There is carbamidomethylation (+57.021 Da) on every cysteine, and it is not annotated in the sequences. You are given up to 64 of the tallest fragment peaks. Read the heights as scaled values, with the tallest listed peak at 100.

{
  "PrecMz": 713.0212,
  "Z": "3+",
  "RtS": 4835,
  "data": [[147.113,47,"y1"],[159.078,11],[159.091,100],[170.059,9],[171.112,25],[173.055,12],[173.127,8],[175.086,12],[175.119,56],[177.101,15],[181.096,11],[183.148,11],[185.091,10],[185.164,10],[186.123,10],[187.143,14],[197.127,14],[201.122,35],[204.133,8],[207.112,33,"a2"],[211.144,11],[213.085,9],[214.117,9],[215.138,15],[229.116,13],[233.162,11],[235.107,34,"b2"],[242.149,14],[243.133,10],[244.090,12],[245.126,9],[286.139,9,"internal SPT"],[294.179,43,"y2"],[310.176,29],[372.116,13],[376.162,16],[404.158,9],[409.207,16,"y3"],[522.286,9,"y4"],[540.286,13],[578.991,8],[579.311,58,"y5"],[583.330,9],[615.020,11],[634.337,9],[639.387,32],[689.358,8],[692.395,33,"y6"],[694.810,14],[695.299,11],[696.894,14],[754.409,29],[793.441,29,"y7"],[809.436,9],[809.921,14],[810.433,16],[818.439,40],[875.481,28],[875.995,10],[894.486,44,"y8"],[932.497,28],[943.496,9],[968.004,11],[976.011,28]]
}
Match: YANDSFSPTFITTIGIDFK (almost certain)
Elemental formula: C100H145N21O31; Precursor error: +0.1 ppm; Backbone bonds with an ion: 9 of 18; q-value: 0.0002; Taxon: Phaeodactylum tricornutum; Measured neutral mass: 2136.042 Da; Order not shown by the fragments: Y1-A2, N3-I11

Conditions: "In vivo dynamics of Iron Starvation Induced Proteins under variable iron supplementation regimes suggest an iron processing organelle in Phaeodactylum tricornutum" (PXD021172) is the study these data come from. Sample origin: Phaeodactylum tricornutum. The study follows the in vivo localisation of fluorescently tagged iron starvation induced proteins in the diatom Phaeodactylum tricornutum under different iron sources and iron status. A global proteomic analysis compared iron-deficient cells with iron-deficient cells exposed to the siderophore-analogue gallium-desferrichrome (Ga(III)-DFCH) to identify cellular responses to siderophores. Conditions of this sample: material: cells. The digesting enzyme was trypsin. The measurements were made on Q Exactive Plus.